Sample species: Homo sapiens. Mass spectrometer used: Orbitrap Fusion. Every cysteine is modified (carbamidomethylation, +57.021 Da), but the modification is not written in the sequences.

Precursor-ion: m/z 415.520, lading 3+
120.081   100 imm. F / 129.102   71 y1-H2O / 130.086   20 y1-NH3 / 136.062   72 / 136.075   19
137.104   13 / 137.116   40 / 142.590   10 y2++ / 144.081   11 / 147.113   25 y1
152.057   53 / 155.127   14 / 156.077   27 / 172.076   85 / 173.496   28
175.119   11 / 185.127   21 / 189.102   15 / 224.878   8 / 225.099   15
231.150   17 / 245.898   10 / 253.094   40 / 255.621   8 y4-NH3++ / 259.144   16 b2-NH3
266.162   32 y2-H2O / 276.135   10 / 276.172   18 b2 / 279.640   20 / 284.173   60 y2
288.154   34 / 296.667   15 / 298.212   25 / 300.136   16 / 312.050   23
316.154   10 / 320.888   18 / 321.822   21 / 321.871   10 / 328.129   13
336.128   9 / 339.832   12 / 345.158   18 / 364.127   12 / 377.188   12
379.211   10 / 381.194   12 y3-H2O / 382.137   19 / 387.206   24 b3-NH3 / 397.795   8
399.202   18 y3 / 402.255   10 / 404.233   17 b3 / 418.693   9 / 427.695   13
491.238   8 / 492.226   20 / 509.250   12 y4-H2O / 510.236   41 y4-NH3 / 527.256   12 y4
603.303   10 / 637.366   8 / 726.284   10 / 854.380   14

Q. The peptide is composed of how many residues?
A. It has 9 residues.

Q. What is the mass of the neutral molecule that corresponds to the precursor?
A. With 1.00728 as the proton mass, (m/z − 1.00728) × 3 = 1243.538 Da.

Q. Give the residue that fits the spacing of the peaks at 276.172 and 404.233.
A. Spacing 128.061 -> glutamine (Q), residue mass 128.059.

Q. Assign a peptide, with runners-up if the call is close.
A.
* KFQS[Phospho]FQDHK, probability 99%